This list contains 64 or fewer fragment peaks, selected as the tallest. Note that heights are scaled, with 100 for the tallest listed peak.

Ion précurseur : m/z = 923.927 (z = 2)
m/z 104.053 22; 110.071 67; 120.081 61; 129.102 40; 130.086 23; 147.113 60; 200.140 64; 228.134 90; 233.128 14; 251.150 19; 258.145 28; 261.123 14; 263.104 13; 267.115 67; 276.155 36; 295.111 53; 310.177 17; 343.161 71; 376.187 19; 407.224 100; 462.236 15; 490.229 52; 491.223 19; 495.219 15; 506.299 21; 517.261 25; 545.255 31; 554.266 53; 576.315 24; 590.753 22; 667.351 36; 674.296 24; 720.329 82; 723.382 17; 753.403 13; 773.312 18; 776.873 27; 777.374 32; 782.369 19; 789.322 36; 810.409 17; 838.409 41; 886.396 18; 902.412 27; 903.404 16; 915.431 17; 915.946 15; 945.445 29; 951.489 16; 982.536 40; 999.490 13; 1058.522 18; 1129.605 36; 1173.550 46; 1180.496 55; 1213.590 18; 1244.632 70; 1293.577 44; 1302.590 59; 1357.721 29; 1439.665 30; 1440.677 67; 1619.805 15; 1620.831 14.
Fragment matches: 147.113 = y1 +K | 276.155 = y2 +E | 554.266 = y4 +FM | 667.351 = y5 +I | 782.369 = y6 +D | 945.445 = y7 +Y | 1058.522 = y8 +I | 1173.550 = y9 +D | 1302.590 = y10 +E | 1439.665 = y11 +H | 720.329 = y11(2+) | 776.873 = y12(2+) +L | 295.111 = b2 +MY | 545.255 = b4 +LH | 674.296 = b5 +E | 789.322 = b6 +D | 902.412 = b7 +I | 1180.496 = b9 +YD | 590.753 = b9(2+) | 1293.577 = b10 +I | 129.102 = y1-18 | 130.086 = y1-17 | 258.145 = y2-18 | 267.115 = a2 | 517.261 = a4 | 251.150 = internal LH | 376.187 = internal DIF | 495.219 = internal LHED | 104.053 = imm. M | 110.071 = imm. H | 120.081 = imm. F | 777.374 = y12(2+) M+1
Best hit: MYLHEDIYDIFMEK
How sure: 0.99
Other possibilities: none in contention
Backbone bonds with an ion: 11 of 13
Looks chimeric with: NLDFIDFGSGFKVPYK [z=2] - 228.134 = b2 | 310.177 = y2 | 343.161 = b3 | 490.229 = b4 | 506.299 = y4 | 982.536 = y9 | 1129.605 = y10 | 1244.632 = y11 | 1357.721 = y12 | 1619.805 = y14

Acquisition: Species in the dataset: Cellulophaga lytica and Pseudosulfitobacter pseudonitzschiae. Conditions of this sample: material: cells from agar colonies; medium: RMAR agar (1.2% agar). The enzyme used for digestion was trypsin. The instrument in this experiment was Orbitrap Exploris 480; ions were fragmented by HCD.